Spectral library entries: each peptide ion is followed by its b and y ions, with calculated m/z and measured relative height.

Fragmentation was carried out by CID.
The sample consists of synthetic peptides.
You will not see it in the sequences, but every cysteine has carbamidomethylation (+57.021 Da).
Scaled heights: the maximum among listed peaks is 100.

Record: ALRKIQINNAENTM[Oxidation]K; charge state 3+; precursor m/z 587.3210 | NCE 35
171.118 1 b3^2
185.128 3 b2
198.102 1 y3^2
235.166 2 b4^2
255.123 1 y4^2
291.708 4 b5^2
294.148 10 y2
341.230 17 b3
355.737 8 b6^2
395.196 24 y3
412.184 74 y7^2
412.279 74 b7^2
469.206 69 y8^2
469.301 69 b8^2
469.325 69 b4
509.239 65 y4
525.748 7 y9^2
526.322 36 b9^2
561.841 25 b10^2
582.409 2 b5
626.362 23 b11^2
638.281 83 y5
646.319 12 y11^2
683.383 40 b12^2
709.319 82 y6
710.367 63 y12^2
710.467 63 b6
733.907 34 b13^2
788.417 9 y13^2
807.425 62 b14^2
823.361 100 y7
823.551 100 b7
937.404 65 y8
937.594 65 b8
1050.488 15 y9
1051.637 9 b9
1122.674 2 b10
1178.547 1 y10
1251.717 1 b11
1365.760 1 b12

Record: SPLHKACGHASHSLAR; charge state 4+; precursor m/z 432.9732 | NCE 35
175.119 3 y1
180.124 1 y3^2
185.092 7 b2
195.115 1 y5^3
212.127 1 b6^3
218.121 1 b4^2
224.126 1 y6^3
246.156 5 y2
265.471 1 b7^3
282.169 1 b5^2
284.478 1 b8^3
292.169 8 y5^2
293.491 2 y8^3
298.176 7 b3
317.687 2 b6^2
330.164 1 b9^3
335.685 2 y6^2
359.240 14 y3
371.204 8 y7^2
382.854 23 b11^3
389.521 7 y11^3
426.213 27 b8^2
428.540 5 b12^3
432.219 1 y12^3
435.235 1 b4
439.733 2 y8^2
446.272 23 y4
457.551 17 b13^3
468.244 8 y9^2
477.906 100 y13^3
494.743 11 b9^2
495.246 13 b14^3
515.600 91 y14^3
518.925 8 b15^3
530.261 8 b10^2
547.951 17 y15^3
548.259 17 y10^2
563.330 2 b5
573.777 13 b11^2
583.331 10 y5
583.778 10 y11^2
634.367 1 b6
642.307 6 b12^2
647.825 11 y12^2
670.363 2 y6
685.823 1 b13^2
716.355 1 y13^2
741.400 1 y7
742.365 1 b14^2
851.419 1 b8
878.459 1 y8
935.481 1 y9
1059.515 1 b10
1146.547 1 b11

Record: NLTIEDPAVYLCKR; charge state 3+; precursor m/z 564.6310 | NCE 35
175.119 1 y1
228.134 9 b2
232.126 1 y3^2
303.214 1 y2
329.182 4 b3
370.200 1 y5^2
419.734 1 y6^2
442.266 1 b4
455.252 2 y7^2
463.245 1 y3
503.779 5 y8^2
576.329 1 y4
625.814 9 y10^2
682.356 29 y11^2
686.336 1 b6
732.879 100 y12^2
739.392 1 y5
759.387 1 b13^2
783.388 1 b7
838.460 1 y6
854.425 1 b8
909.497 1 y7
953.494 1 b9
1006.550 1 y8

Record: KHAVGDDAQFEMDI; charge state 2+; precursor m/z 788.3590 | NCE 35
247.129 4 y2
266.161 3 b2
337.198 3 b3
362.175 1 b7^2
378.169 5 y3
436.267 5 b4
493.288 2 b5
507.212 2 y4
535.257 5 b10^2
599.778 36 b11^2
608.315 7 b6
654.280 7 y5
665.298 56 b12^2
722.812 100 b13^2
723.342 100 b7
724.312 5 y13^2
794.379 2 b8
853.376 4 y7
922.438 21 b9
968.403 1 y8
1069.506 19 b10
1083.430 1 y9
1140.451 5 y10
1198.549 21 b11
1239.520 4 y11
1310.557 5 y12
1329.589 4 b12
1444.616 1 b13
1447.616 1 y13

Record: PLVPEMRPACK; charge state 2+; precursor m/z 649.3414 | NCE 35
211.144 19 b2
307.143 1 y2
310.213 17 b3
316.171 2 y5^2
378.181 1 y3
407.265 1 b4
412.228 1 b7^2
475.233 5 y4
494.739 17 y8^2
536.308 6 b5
544.273 22 y9^2
576.289 6 b10^2
600.815 2 y10^2
631.334 19 y5
667.348 1 b6
762.375 8 y6
823.449 6 b7
891.418 4 y7
920.502 1 b8
988.470 100 y8
991.539 2 b9
1087.539 5 y9
1151.570 9 b10
1200.623 1 y10

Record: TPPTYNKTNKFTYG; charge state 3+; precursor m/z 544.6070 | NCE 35
199.108 76 b2
239.103 18 y2
296.160 7 b3
308.160 1 y5^2
340.150 8 y3
365.182 3 y6^2
397.208 9 b4
401.708 7 b7^2
415.706 22 y7^2
452.232 13 b8^2
487.219 16 y4
509.254 17 b9^2
560.271 6 b5
573.301 4 b10^2
615.314 7 y5
618.306 40 y10^2
668.830 100 y11^2
674.314 20 b6
697.359 32 b12^2
729.357 21 y6
765.883 53 y13^2
778.891 26 b13^2
802.409 15 b7
830.404 19 y7
903.457 3 b8
958.499 2 y8
1017.500 1 b9
1072.542 1 y9
1145.595 1 b10
1235.605 1 y10
1336.653 1 y11

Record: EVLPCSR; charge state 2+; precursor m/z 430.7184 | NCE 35
175.119 3 y1
229.118 8 b2
260.121 77 y4^2
262.151 3 y2
316.663 12 y5^2
342.202 10 b3
366.197 1 y6^2
422.182 100 y3
519.234 94 y4
599.286 1 b5
632.318 14 y5
686.318 1 b6
731.387 1 y6

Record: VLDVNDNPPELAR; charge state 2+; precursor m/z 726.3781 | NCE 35
213.160 1 b2
246.156 4 y2
328.187 9 b3
341.698 1 y6^2
359.240 6 y3
398.719 1 y7^2
427.255 7 b4
456.233 1 y8^2
488.283 2 y4
513.254 2 y9^2
541.298 5 b5
562.788 2 y10^2
585.336 13 y5
620.302 7 y11^2
656.325 12 b6
676.844 2 y12^2
682.388 100 y6
770.368 23 b7
796.431 23 y7
867.421 3 b8
911.458 12 y8
964.473 1 b9
1025.501 34 y9
1093.516 5 b10
1124.569 7 y10
1206.600 4 b11
1239.596 9 y11
1277.637 5 b12
1352.680 1 y12

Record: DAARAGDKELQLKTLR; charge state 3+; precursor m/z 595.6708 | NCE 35
175.119 6 y1
187.071 4 b2
195.129 2 y3^2
207.608 1 b4^2
243.127 2 b5^2
258.108 3 b3
259.176 1 y4^2
288.203 6 y2
315.719 3 y5^2
329.151 1 b7^2
379.748 6 y6^2
389.251 40 y3
393.199 3 b8^2
414.210 14 b4
436.290 58 y7^2
457.720 35 b9^2
485.247 7 b5
500.811 32 y8^2
514.262 24 b10^2
517.346 81 y4
542.268 22 b6
564.859 63 y9^2
578.291 23 b11^2
622.372 3 y10^2
630.430 100 y5
634.833 13 b12^2
650.883 2 y11^2
657.295 99 b7
686.401 19 y12^2
698.881 26 b13^2
749.405 4 b14^2
758.488 65 y6
764.452 2 y13^2
785.390 30 b8
799.970 6 y14^2
805.947 20 b15^2
835.489 1 y15^2
871.572 31 y7
914.433 29 b9
1000.615 9 y8
1027.517 11 b10
1128.710 1 y9
1155.575 3 b11
1243.737 1 y10
1268.659 1 b12
1300.758 1 y11
1396.754 1 b13

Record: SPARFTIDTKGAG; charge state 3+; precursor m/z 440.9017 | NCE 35
147.076 1 y2
185.092 5 b2
204.098 1 y3
206.619 1 b4^2
217.124 1 y5^2
256.129 1 b3
274.637 4 y6^2
280.153 1 b5^2
330.677 19 b6^2
331.179 21 y7^2
332.193 4 y4
381.703 2 y8^2
387.219 20 b7^2
412.230 100 b4
433.241 10 y5
455.237 1 y9^2
495.256 6 b9^2
533.288 6 y10^2
548.267 79 y6
559.299 10 b5
559.304 10 b10^2
568.807 49 y11^2
587.814 5 b11^2
617.333 10 y12^2
623.333 9 b12^2
660.346 22 b6
661.352 26 y7
762.399 1 y8
773.430 4 b7
888.457 1 b8
909.468 1 y9
989.505 1 b9